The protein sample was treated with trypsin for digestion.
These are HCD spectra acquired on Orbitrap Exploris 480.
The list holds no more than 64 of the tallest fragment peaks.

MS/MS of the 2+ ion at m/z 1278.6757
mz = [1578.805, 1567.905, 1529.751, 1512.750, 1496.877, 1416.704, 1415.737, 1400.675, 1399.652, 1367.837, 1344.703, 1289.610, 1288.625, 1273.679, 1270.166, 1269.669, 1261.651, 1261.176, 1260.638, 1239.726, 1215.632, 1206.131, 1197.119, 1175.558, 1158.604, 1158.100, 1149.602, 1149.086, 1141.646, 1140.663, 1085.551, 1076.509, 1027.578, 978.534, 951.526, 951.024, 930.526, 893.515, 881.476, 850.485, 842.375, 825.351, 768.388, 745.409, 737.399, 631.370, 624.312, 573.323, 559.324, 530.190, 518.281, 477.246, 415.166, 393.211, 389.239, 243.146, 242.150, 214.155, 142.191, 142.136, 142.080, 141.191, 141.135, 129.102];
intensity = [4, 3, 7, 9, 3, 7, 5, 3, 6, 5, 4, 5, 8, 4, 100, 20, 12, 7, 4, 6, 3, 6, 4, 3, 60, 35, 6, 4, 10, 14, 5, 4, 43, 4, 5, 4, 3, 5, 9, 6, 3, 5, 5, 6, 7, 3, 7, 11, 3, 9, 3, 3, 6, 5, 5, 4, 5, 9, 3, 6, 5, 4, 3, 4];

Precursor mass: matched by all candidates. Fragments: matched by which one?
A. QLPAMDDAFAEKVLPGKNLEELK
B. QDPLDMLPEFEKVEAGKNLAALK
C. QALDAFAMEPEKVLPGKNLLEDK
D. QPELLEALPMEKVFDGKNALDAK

A, namely QLPAMDDAFAEKVLPGKNLEELK. Matches (b and y ions) = 18 for A, 1 for B, 0 for C and 0 for D.

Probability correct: 0.99
Peak annotations: y3 (389.239), y4 (518.281), y5 (631.370), y6 (745.409), y8 (930.526), y9 (1027.578), y10 (1140.663), y11 (1239.726), y12 (1367.837), y13 (1496.877), y14 (1567.905), y16++ (893.515), y17++ (951.024), y21++ (1158.100), b2 (242.150), b8 (842.375), b14 (1529.751), b21++ (1149.086), y1-H2O (129.102), y21-NH3++ (1149.602), y22-NH3++ (1206.131), b4-NH3 (393.211), b8-NH3 (825.351), b13-NH3 (1399.652), b14-NH3 (1512.750), b22-NH3++ (1197.119), a2 (214.155), prec-H2O++ (1269.669), prec-NH3++ (1270.166), int. KN (243.146), int. PAMD (415.166), int. PAMDD (530.190), y17++ 13C (951.526), y21++ 13C (1158.604)